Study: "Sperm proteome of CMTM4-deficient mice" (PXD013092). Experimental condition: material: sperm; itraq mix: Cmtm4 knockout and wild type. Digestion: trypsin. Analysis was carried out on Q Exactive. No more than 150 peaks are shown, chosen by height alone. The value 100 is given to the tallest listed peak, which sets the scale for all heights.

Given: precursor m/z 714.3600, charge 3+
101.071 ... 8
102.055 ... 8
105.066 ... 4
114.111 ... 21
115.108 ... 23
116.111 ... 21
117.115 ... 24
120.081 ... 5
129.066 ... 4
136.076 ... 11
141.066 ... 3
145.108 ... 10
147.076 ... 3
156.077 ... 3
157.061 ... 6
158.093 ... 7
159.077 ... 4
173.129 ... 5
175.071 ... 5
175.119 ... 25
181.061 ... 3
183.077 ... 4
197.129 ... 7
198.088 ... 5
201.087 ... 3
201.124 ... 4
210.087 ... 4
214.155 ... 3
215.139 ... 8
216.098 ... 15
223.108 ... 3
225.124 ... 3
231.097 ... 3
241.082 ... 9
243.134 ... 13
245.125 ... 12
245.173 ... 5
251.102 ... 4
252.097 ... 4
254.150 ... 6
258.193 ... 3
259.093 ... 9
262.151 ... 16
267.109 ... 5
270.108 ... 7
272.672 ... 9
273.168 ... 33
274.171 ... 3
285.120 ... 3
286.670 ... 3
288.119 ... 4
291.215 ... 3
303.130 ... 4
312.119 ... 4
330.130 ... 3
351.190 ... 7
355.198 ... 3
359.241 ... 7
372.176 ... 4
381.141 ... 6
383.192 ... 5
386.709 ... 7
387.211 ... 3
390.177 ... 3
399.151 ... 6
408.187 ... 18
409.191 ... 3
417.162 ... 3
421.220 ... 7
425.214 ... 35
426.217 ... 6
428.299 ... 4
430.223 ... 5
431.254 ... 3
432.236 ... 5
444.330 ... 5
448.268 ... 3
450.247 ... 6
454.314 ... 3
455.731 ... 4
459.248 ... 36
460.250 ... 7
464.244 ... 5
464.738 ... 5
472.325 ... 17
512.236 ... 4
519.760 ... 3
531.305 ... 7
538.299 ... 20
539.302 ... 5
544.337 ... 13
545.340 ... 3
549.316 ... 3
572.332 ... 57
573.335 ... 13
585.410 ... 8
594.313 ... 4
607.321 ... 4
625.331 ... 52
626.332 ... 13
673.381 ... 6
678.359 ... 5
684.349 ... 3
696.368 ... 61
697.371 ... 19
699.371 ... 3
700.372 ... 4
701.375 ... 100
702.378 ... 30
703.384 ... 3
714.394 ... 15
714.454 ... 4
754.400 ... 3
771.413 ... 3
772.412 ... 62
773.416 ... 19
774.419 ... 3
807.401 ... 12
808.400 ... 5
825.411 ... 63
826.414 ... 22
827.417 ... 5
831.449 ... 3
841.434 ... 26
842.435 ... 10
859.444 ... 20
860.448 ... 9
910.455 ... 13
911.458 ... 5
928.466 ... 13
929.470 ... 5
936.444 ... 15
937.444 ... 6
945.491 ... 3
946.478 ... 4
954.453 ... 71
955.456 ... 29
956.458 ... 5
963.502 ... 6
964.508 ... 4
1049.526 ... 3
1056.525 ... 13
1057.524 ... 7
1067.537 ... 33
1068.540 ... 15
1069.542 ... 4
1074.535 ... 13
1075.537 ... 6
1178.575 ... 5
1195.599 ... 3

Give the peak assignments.
175.12	y1 +R
262.15	y2 +S
425.21	y3 +Y
538.30	y4 +I
625.33	y5 +S
696.37	y6 +A
825.41	y7 +E
954.45	y8 +E
1067.54	y9 +L
1195.60	y10 +Q
273.17	b1 +[+144.1021]-Q
459.25	b2 +W
572.33	b3 +L
701.38	b4 +E
772.41	b5 +A
859.44	b6 +S
946.48	b7 +S
1074.54	b8 +Q
158.09	y1-NH3
245.13	y2-NH3
408.19	y3-NH3
607.32	y5-H2O
678.36	y6-H2O
807.40	y7-H2O
936.44	y8-H2O
1049.53	y9-H2O
1178.58	y10-NH3
684.35	b4-NH3
754.40	b5-H2O
841.43	b6-H2O
928.47	b7-H2O
1056.53	b8-H2O
245.17	a1
431.25	a2
544.34	a3
673.38	a4
831.45	a6
141.07	int. AS-H2O
147.08	int. SS-CO
157.06	int. SS-H2O
159.08	int. AS
173.13	int. SI-CO
175.07	int. SS
183.08	int. EA-H2O
198.09	int. SQ-H2O
201.09	int. EA
201.12	int. SI
215.14	int. LE-CO
216.10	int. SQ
223.11	int. YS-CO
225.12	int. LE-H2O
231.10	int. EE-CO
241.08	int. EE-H2O
243.13	int. LE
251.10	int. YS
259.09	int. EE
270.11	int. EAS-H2O
285.12	int. SSQ-H2O
288.12	int. EAS
303.13	int. SSQ
312.12	int. EEA-H2O
330.13	int. EEA
372.18	int. LEE
417.16	int. EEAS
101.07	imm(Q)
102.06	imm(E)
136.08	imm(Y)
145.11	cleaved tag
114.11	reporter ion
115.11	reporter ion
116.11	reporter ion
117.12	reporter ion
274.17	b1 isotope
409.19	y3-NH3 isotope
426.22	y3 isotope
460.25	b2 isotope
539.30	y4 isotope
545.34	a3 isotope
573.34	b3 isotope
626.33	y5 isotope
697.37	y6 isotope
702.38	b4 isotope
703.38	b4 2nd isotope
773.42	b5 isotope
774.42	b5 2nd isotope
808.40	y7-H2O isotope
826.41	y7 isotope
827.42	y7 2nd isotope
842.44	b6-H2O isotope
860.45	b6 isotope
929.47	b7-H2O isotope
937.44	y8-H2O isotope
955.46	y8 isotope
956.46	y8 2nd isotope
1057.52	b8-H2O isotope
1068.54	y9 isotope
1069.54	y9 2nd isotope
1075.54	b8 isotope

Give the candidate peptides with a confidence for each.
[+144.1021]-QWLEASSQLEEASIYSR - 99%

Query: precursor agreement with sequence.
A theoretical m/z of 714.3592 puts the error at +1.1 ppm.